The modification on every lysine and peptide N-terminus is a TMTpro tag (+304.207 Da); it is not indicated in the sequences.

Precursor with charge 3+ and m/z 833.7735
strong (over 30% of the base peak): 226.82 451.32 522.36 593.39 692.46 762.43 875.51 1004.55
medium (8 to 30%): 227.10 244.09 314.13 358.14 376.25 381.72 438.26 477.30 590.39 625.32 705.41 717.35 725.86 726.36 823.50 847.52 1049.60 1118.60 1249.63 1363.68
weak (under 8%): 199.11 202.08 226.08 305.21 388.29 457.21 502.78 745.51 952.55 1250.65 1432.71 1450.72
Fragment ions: 451.32 = y1 +K, 522.36 = y2 +A, 593.39 = y3 +A, 692.46 = y4 +V, 823.50 = y5 +M, 952.55 = y6 +E, 1049.60 = y7 +P, 376.25 = b1 +A, 477.30 = b2 +T, 590.39 = b3 +I, 705.41 = b4 +D, 762.43 = b5 +G, 875.51 = b6 +L, 1004.55 = b7 +E, 1118.60 = b8 +N, 1249.63 = b9 +M, 1363.68 = b10 +N, 1450.72 = b11 +S, 1432.71 = b11-H2O, 847.52 = a6, 199.11 = internal PE-CO, 202.08 = internal NS, 226.08 = internal EN-H2O, 227.10 = internal PE, 244.09 = internal EN, 314.13 = internal SPE, 358.14 = internal PEM, 457.21 = internal PEMV, 305.21 = whole tag
Candidate sequences:
1. ATIDGLENMNSPEMVAAK [99%]
Modified residues: only the fixed ones | Mass error: -0.8 ppm | Share of listed intensity explained: 80% | Neutral mass: 2498.299 Da

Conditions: Enzyme used for proteolysis: trypsin. The instrument used was Orbitrap Fusion Lumos.